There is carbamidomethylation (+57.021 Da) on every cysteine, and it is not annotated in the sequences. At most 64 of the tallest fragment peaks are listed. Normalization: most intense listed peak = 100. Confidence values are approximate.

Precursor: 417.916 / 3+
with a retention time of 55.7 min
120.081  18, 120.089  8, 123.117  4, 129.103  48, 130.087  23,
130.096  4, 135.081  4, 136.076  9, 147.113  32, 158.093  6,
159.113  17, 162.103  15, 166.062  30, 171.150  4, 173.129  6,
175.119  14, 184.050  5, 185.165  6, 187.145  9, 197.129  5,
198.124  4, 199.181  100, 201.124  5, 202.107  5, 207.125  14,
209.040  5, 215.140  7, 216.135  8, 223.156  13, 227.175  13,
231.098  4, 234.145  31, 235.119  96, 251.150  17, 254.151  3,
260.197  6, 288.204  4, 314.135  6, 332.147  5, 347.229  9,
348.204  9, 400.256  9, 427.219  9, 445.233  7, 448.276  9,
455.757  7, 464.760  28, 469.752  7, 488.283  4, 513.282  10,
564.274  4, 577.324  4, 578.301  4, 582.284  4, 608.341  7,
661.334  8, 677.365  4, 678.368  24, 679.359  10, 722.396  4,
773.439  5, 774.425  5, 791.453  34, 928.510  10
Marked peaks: 147.113 y1 +K, 234.145 y2 +S, 347.229 y3 +L, 448.276 y4 +T, 577.324 y5 +E, 678.368 y6 +T, 791.453 y7 +L, 928.510 y8 +H, 464.760 y8^2, 513.282 y9^2 +P, 227.175 b2 +LI, 129.103 y1-18, 130.087 y1-17, 216.135 y2-18, 661.334 y6-17, 773.439 y7-18, 774.425 y7-17, 455.757 y8-18^2, 199.181 a2, 173.129 int(LS-28), 187.145 int(LT-28), 197.129 int(LT-18), 201.124 int(LS), 207.125 int(PH-28), 215.140 int(LT), 223.156 int(HL-28), 231.098 int(TE), 235.119 int(PH), 251.150 int(HL), 314.135 int(TET-18), 332.147 int(TET), 348.204 int(IPH), 445.233 int(LTET)
Assignment: LIPHLTETLSK
Certainty: 0.99
Also possible: none
PTMs: none
Matched intensity: 72%
Backbone bonds with an ion: 9 of 10
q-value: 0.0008
Residues the ladder does not order: none

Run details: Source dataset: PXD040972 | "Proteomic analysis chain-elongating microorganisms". The sample: organism: Clostridium kluyveri-dominated enrichment culture; material: cell pellet; medium: mineral medium. Proteins were digested with trypsin. Instrument and fragmentation method: Q Exactive, HCD.